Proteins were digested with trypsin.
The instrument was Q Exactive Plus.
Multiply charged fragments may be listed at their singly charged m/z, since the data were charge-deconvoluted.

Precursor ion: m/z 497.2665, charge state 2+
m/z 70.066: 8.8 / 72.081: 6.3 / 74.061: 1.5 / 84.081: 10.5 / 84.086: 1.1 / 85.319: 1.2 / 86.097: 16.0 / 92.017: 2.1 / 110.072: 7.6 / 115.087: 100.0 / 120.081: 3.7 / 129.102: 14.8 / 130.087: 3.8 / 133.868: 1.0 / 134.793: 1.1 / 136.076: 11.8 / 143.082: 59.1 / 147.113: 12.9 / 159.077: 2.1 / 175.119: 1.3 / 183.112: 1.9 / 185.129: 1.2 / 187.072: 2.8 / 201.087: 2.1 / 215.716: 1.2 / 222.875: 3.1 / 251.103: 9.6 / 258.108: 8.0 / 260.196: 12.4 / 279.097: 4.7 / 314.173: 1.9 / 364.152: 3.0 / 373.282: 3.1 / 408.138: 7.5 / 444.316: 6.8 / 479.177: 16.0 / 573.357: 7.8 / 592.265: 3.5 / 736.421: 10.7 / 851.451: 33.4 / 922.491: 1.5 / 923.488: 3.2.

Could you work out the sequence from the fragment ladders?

The precursor is at m/z 497.2665, its charge is 2+, and its neutral mass is 992.518 Da.

For the y series, read from the C-terminus and start from water plus a proton (19.018):
y1 147.113: +128.095 = K
y2 260.196: +113.083 = L/I
y3 373.282: +113.086 = L/I
y4 444.316: +71.034 = A
y5 573.357: +129.041 = E
y6 736.421: +163.064 = Y
y7 851.451: +115.030 = D
y8 922.491: +71.040 = A
End of the y ladder to MH+: 71.03 = A

The b-ion series, read from the N-terminus, with a start of 1.007 (one proton):
b2 143.082: +142.075 = maybe A + A
b3 258.108: +115.026 = D

So the match is AADYEALLK, and its mass works out to 992.518 Da. These steps cannot tell L from I.

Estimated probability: 0.99
Peak assignments: y1 +K 147.11, y2 +L 260.20, y3 +L 373.28, y4 +A 444.32, y5 +E 573.36, y6 +Y 736.42, y7 +D 851.45, y8 +A 922.49, b2 +AA 143.08, b3 +D 258.11, y1-H2O 129.10, y1-NH3 130.09, a2 115.09, int AD-CO 159.08, int AL 185.13, int AD 187.07, int EA 201.09, int DY-CO 251.10, int DY 279.10, int EAL 314.17, int YEA 364.15, int DYE 408.14, int ADYE 479.18, Imm-K-NH3 84.08, Imm-L/I 86.10, Imm-Y 136.08